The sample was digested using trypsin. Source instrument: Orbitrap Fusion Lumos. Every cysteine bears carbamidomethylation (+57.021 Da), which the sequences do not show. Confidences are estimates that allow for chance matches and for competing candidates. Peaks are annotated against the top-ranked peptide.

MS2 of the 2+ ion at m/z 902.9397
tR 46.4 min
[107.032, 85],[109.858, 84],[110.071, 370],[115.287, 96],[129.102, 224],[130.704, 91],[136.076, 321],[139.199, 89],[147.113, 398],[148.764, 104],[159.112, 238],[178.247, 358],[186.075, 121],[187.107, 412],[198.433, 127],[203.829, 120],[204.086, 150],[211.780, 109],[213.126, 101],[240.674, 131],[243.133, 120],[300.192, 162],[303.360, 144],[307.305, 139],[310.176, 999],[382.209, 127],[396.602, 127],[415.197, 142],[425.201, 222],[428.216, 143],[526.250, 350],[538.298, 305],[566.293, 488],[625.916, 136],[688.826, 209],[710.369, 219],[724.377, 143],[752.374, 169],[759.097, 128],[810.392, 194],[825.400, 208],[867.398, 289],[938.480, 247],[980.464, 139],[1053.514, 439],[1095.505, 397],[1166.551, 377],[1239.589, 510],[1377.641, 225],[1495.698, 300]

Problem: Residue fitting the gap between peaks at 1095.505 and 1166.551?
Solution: The peaks are 71.046 apart, matching alanine (A) with residue mass 71.037.

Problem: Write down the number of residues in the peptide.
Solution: Number of residues: 15.

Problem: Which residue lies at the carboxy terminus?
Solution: Residue: lysine (K).

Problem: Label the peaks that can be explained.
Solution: immonium H 110.071, y1-18 129.102, immonium Y 136.076, y1 147.113, a2 159.112, b2 187.107, int(IE) 243.133, b3 300.192, y2 310.176, int(WDL) 415.197, y3 425.201, y4 526.250, a5 538.298, b5 566.293, y11^2 688.826, y6 710.369, a6 724.377, b6 752.374, y7 825.400, b7 867.398, y8 938.480, y9 1053.514, b9 1095.505, b10 1166.551, y10 1239.589, b13 1495.698

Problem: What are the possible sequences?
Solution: SVIEHWDLDALTDYK [near certain]